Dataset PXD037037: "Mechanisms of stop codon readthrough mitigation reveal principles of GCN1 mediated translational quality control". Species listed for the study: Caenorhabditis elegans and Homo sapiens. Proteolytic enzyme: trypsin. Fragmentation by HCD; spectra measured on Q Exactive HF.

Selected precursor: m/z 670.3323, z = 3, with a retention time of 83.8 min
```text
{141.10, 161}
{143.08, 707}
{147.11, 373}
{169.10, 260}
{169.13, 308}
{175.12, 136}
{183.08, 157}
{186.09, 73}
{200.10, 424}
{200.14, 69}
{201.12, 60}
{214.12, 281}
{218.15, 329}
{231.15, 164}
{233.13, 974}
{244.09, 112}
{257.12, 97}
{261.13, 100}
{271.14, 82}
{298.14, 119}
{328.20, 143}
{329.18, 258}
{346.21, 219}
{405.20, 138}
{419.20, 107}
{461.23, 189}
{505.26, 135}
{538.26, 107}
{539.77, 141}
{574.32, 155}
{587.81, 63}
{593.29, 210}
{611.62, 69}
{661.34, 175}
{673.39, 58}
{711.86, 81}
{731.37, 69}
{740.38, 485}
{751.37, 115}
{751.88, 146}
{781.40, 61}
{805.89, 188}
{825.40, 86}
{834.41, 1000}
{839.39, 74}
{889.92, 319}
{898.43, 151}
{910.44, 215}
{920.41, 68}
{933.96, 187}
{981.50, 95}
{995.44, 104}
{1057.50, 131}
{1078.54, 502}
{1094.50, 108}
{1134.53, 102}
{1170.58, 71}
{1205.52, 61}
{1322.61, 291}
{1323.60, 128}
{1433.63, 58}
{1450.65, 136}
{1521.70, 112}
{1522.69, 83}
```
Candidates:
  AAAQGMGTFSREEVLDQAK (99%)
Theoretical neutral mass: 2007.9684 Da
Precursor mass error: +3.3 ppm
Explained intensity: 51%
Source protein: GST N-terminal domain-containing protein (faxc-1, Q9NA74)
Protein positions: 164-182
Order not fixed by the main ion series: S10-E13
Fragment matches: b2 (143.08), y1 (147.11), int. QG (186.09), int. AQ (200.10), y2-H2O (200.14), y2-NH3 (201.12), b3 (214.12), y2 (218.15), int. DQ (244.09), int. AAQ (271.14), y3-H2O (328.20), y3-NH3 (329.18), y3 (346.21), y4 (461.23), y5 (574.32), y10++ (587.81), y11++ (661.34), y6 (673.39), y12++ (711.86), y13-H2O++ (731.37), y13++ (740.38), y14++ (805.89), y15-H2O++ (825.40), y15++ (834.41), y16-NH3++ (889.92), y16++ (898.43), y17++ (933.96)